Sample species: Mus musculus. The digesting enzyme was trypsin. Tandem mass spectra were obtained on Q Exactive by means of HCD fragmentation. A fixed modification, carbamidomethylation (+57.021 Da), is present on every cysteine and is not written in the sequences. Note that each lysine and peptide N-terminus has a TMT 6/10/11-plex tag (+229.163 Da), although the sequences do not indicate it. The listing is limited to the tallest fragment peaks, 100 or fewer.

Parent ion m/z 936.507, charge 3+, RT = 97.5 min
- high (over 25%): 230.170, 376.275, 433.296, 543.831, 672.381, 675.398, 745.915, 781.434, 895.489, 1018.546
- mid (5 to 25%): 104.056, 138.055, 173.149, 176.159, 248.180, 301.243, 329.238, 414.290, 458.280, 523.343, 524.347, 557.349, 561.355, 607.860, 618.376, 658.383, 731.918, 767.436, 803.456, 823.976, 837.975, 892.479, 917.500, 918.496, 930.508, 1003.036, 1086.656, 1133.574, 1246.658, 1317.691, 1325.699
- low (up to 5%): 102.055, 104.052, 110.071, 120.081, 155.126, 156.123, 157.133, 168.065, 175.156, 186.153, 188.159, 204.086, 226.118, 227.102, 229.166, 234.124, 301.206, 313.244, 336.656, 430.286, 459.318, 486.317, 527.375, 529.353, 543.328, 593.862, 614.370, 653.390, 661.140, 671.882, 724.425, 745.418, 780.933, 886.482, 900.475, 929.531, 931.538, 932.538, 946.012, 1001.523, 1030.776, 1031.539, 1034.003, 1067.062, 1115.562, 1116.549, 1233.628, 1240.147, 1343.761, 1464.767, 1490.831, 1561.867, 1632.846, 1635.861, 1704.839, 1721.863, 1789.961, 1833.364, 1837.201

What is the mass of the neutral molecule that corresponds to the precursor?
2806.499 Da, from (m/z − 1.00728) × 3.

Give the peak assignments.
y1 (376.275), y2 (433.296), y3 (561.355), y4 (618.376), y5 (675.398), y7 (803.456), y8 (917.500), y9 (1018.546), y10 (1133.574), y11 (1246.658), y12 (1317.691), y13 (1464.767), y15 (1721.863), y20^2 (1240.147), b1 (329.238), b2 (458.280), b3 (557.349), b4 (614.370), b5^2 (486.317), b6 (1086.656), b6^2 (543.831), b7^2 (607.860), b8 (1343.761), b8^2 (672.381), b9 (1490.831), b9^2 (745.915), b10 (1561.867), b10^2 (781.434), b11^2 (837.975), b12 (1789.961), b12^2 (895.489), b13^2 (946.012), b14^2 (1003.036), b15^2 (1031.539), b16^2 (1067.062), y8-NH3 (900.475), y9-NH3 (1001.523), y10-H2O (1115.562), y10-NH3 (1116.549), y15-NH3 (1704.839), b12-H2O^2 (886.482), a1 (301.243), a2 (430.286), a3 (529.353), parent-H2O^3 (930.508), imm E (102.055), imm F (120.081), tag ion (230.170)

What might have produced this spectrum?
1. VEVGKDQEFAIDTNGAGGQGK 99%

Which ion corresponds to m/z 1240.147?
Ion y20^2 is the peak at m/z 1240.147: the last 20 residues (EVGKDQEFAIDTNGAGGQGK), charge 2+.

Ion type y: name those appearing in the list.
y1, y2, y3, y4, y5, y7, y8, y9, y10, y11, y12, y13, y15 and y20.